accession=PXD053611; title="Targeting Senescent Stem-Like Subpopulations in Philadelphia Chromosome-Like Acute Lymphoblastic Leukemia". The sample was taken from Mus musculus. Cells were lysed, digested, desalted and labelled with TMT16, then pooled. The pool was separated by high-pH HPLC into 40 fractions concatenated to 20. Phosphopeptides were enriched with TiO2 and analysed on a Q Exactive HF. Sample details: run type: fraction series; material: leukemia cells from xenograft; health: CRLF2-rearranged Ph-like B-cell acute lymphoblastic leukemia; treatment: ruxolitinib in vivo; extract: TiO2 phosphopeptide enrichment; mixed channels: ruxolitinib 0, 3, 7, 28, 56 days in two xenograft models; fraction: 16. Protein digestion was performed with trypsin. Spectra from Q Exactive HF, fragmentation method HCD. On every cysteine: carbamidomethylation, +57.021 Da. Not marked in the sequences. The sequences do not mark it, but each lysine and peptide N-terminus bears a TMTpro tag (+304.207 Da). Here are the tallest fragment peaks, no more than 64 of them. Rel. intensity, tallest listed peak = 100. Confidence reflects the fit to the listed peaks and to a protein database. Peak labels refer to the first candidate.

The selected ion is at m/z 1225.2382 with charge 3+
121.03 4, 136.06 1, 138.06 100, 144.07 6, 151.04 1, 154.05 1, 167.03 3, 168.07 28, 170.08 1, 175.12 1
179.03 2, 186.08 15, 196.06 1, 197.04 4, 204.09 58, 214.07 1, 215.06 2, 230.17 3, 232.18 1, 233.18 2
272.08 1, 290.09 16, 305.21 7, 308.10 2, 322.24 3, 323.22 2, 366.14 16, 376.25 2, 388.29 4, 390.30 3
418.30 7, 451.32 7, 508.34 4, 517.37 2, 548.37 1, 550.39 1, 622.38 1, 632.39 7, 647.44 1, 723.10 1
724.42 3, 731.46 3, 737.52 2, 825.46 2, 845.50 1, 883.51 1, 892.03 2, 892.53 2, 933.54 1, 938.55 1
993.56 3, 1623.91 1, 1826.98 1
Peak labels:
HexNAc fragment 138.06
HexNAc fragment 144.07
HexNAc-2H2O 168.07
HexNAc-H2O 186.08
HexNAc 204.09
NeuGc-H2O 290.09
cleaved tag 305.21
NeuGc 308.10
HexHexNAc 366.14
a_1 390.30
b_1 418.30
y_1 451.32
y_2 508.34
b_2 517.37
b_3 632.39
y_4 724.42
b_4 731.46
y_5 825.46
b_5 845.50
Y0^2 892.03
Y0^2 isotope 892.53
y_6 938.55
Y1^2 993.56
Peptide call: IVDVN(+1888.65)LTSEGK at M+2 - 90%
Modifications: an N-glycan of composition HexNAc3Hex6NeuGc1 on N5; Chemical formula: C137[13C]14H253N19[15N]4O79; Explained intensity: 84%; Backbone bonds with an ion: 9 of 10; Observed mass: 3672.693 Da (M+2 peak)